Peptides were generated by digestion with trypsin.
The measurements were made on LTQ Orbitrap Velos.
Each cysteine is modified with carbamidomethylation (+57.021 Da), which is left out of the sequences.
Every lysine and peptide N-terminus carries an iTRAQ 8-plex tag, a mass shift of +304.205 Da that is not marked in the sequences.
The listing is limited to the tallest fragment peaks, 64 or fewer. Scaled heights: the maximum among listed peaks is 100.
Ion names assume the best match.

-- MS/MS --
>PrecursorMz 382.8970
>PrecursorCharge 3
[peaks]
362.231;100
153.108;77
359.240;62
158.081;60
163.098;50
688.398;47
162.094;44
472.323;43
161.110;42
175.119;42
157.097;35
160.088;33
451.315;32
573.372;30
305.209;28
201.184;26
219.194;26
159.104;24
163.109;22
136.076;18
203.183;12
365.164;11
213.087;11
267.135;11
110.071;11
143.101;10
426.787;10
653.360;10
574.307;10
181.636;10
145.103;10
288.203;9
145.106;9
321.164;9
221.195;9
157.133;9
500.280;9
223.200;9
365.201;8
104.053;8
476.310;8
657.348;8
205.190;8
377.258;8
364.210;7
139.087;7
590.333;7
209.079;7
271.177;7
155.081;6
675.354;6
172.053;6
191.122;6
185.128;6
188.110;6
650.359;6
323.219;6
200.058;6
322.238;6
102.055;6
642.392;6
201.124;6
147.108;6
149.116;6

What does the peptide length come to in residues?
8 amino acid residues.

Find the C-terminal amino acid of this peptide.
Arginine (R).

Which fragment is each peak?
175.119 is y1 +R, 288.203 is y2 +I, 359.240 is y3 +A, 472.323 is y4 +I, 573.372 is y5 +T, 688.398 is y6 +N(+0.98), 362.231 is b1 +G, 574.307 is b3 +PN(+0.98), 675.354 is b4 +T, 271.177 is y2-17, 657.348 is b4-18

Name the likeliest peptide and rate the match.
GPN(+0.98)TIAIR
Chance of being right: 0.98

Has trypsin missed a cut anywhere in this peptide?
No, none.

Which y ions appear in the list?
y1, y2, y3, y4, y5 and y6.

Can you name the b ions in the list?
b1, b3 and b4.